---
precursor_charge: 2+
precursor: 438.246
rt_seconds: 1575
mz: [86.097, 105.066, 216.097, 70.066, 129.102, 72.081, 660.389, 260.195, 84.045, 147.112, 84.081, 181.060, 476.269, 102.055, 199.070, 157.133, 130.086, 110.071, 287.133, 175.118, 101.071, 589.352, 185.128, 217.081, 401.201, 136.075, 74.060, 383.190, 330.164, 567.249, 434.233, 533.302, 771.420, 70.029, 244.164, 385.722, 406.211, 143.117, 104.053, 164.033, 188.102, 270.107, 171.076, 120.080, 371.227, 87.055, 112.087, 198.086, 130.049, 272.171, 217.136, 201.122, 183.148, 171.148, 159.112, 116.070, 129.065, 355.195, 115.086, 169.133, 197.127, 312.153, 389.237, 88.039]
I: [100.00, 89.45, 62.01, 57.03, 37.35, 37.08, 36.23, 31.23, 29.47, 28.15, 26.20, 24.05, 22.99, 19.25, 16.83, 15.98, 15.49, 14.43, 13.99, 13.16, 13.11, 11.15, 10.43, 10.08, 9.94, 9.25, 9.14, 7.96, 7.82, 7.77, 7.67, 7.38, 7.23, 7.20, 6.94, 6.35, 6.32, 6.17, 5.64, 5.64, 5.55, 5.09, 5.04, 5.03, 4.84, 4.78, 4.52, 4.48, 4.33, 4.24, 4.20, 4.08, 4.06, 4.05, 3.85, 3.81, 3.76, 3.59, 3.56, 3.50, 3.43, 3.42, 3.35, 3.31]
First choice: SQAISELK
Match confidence: 99%
Alternative assignments: none found
Molecular formula: C37H66N10O14 | Calculated mass: 874.4760 Da | Intensity explained: 60% | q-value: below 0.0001 | From protein: Lysine--tRNA ligase (KARS1, A0A671XKX2) | Protein's organism: Sparus aurata
Peak identities: 147.112 = y1 | 260.195 = y2 | 389.237 = y3 | 476.269 = y4 | 589.352 = y5 | 660.389 = y6 | 216.097 = b2 | 287.133 = b3 | 129.102 = y1-H2O | 130.086 = y1-NH3 | 371.227 = y3-H2O | 771.420 = y7-NH3 | 385.722 = y7-H2O^2 | 198.086 = b2-H2O | 199.070 = b2-NH3 | 270.107 = b3-NH3 | 383.190 = b4-NH3 | 188.102 = a2 | 157.133 = int. AI-CO | 185.128 = int. AI | 201.122 = int. IS | 217.081 = int. SE | 312.153 = int. ISE-H2O | 330.164 = int. ISE | 401.201 = int. AISE | 84.045 = immonium E-H2O | 84.081 = immonium K-NH3 | 86.097 = immonium L/I | 101.071 = immonium Q | 102.055 = immonium E

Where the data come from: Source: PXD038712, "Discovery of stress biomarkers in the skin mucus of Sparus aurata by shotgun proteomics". Species sampled: Sparus aurata. Experimental condition: material: skin mucus; treatment: hypoxia. Proteins were proteolysed with trypsin. Tandem mass spectra were obtained on Q Exactive.